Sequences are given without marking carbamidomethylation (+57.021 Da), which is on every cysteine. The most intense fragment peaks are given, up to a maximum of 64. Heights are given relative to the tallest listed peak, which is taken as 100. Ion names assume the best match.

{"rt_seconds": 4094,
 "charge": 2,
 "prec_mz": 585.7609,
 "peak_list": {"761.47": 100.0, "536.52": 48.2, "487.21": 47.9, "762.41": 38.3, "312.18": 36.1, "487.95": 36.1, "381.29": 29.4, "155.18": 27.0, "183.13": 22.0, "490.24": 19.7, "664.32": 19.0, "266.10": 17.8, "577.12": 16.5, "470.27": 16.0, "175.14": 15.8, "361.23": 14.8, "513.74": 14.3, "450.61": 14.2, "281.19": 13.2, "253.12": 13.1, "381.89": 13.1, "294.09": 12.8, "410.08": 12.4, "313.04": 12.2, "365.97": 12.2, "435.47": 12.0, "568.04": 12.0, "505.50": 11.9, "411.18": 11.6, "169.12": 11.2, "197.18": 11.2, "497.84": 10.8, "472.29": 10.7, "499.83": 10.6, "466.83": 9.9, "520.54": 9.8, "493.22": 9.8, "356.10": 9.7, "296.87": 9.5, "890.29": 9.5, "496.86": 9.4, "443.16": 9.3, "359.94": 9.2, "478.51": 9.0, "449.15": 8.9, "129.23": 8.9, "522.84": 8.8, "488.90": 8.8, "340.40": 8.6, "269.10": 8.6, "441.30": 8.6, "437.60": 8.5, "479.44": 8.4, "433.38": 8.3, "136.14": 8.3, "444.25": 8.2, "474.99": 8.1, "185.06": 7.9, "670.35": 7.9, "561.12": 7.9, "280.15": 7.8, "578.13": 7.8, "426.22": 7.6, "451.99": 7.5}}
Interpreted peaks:
mz,ion
175.14,y1 +R
361.23,y3 +SV
490.24,y4 +E
664.32,y6 +SS
761.47,y7 +P
381.29,y7²⁺
890.29,y8 +E
281.19,b2 +S(ph)L
410.08,b3 +E
472.29,y4-H2O
280.15,y5-H2O²⁺
183.13,b2-H3PO4
312.18,b3-H3PO4
253.12,a2
536.52,precursor-H3PO4²⁺
762.41,y7 13C
Possible sequences:
1) S(ph)LEPSSESVR (prob. 99%)
Modified residues: phosphorylation on S1; Molecular formula: C44H76N13O22P; Calculated mass: 1169.4965 Da; Error: +9.1 ppm; Intensity explained: 42%; Source protein: BEM1-interacting protein 1 (BOI1, P38041); Observed mass: 1169.507 Da

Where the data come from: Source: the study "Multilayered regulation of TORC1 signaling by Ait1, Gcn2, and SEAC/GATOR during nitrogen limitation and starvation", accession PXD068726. Species sampled: Saccharomyces cerevisiae. Proteolysis: trypsin. Instrument of acquisition: Orbitrap Fusion Lumos. Fragment masses are of low resolution, good to about 0.5 m/z.